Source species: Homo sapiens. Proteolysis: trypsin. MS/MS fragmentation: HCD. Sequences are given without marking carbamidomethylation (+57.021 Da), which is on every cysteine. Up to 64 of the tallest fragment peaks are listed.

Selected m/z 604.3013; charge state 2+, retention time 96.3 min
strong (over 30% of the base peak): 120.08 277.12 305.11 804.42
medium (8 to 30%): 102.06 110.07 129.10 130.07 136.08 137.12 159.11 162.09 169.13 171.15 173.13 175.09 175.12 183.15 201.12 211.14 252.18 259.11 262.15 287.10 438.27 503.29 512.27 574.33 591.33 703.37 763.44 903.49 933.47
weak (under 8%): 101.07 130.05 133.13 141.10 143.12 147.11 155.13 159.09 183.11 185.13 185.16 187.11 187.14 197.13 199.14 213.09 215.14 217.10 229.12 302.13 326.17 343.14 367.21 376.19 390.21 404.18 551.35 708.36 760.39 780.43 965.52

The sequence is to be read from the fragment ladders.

The 2+ precursor ion, m/z 604.3013, has neutral mass 1206.588 Da.

Reading from the C-terminal end, the y series starts at water plus a proton (19.018):
y1 175.12: +156.10 = R
y2 262.15: +87.03 = S
y3 390.21: +128.06 = Q
y4 503.29: +113.08 = L/I
y5 574.33: +71.04 = A
y6 703.37: +129.04 = E
y7 804.42: +101.05 = T
y8 903.49: +99.07 = V
MH+ exceeds the last y ion by 304.11, corresponding to a gap of unknown composition

In the b series, reading runs from the N-terminus and begins at a proton (1.007):
b ion 305.11: +304.10 = a gap of unknown composition
b ion 404.18: +99.07 = V

Result: <gap 304.10>VTEALQSR, incomplete where a mass is shown. Any L could be I.

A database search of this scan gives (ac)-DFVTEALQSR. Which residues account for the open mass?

304.10 Da is (ac)-DF, whose residues add up to 304.106.
The whole peptide comes to 1206.588 Da, against 1206.588 measured.

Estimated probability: 99%
Marked peaks: y1 +R (175.12); y2 +S (262.15); y3 +Q (390.21); y4 +L (503.29); y5 +A (574.33); y6 +E (703.37); y7 +T (804.42); y8 +V (903.49); b2 +(ac)-DF (305.11); b3 +V (404.18); b2-18 (287.10); a1 (130.05); a2 (277.12); a3 (376.19); internal VT-28 (173.13); internal VT-18 (183.11); internal AL (185.13); internal VT (201.12); internal TEA (302.13); imm(Q) (101.07); imm(E) (102.06); imm(F) (120.08)